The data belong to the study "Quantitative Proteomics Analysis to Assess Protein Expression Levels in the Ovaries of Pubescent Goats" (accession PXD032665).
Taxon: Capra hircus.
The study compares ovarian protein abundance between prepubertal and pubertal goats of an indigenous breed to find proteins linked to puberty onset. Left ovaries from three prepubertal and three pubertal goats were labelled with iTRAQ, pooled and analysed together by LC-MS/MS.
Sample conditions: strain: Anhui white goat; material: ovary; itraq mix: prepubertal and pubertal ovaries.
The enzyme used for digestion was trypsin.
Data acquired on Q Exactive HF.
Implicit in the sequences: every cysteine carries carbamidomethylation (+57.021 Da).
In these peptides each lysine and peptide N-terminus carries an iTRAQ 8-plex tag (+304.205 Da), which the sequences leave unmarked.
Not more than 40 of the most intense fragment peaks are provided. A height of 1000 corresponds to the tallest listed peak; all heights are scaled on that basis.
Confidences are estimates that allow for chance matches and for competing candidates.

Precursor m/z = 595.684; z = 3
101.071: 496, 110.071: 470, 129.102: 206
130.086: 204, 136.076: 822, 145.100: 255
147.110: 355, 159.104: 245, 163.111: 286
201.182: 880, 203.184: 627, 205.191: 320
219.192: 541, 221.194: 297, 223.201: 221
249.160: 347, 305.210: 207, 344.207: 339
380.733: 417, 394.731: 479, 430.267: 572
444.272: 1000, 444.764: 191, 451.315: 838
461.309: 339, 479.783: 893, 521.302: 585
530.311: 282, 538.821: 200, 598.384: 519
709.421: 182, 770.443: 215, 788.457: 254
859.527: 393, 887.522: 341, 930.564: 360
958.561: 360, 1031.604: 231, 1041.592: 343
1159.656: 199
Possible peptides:
  RPETVATQFK	99%
Chemical formula: C66[13C]14H133N21[15N]2O22
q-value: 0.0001
Measured neutral mass: 1784.030 Da
Annotated peaks: 101.071 (immonium Q), 305.210 (intact tag), 344.207 (b3++), 394.731 (b4++), 451.315 (y1), 461.309 (b1), 479.783 (b6++), 521.302 (b7-H2O++), 530.311 (b7++), 598.384 (y2), 709.421 (y3-NH3), 770.443 (b4-H2O), 788.457 (b4), 859.527 (a5), 887.522 (b5), 930.564 (a6), 958.561 (b6), 1041.592 (b7-H2O)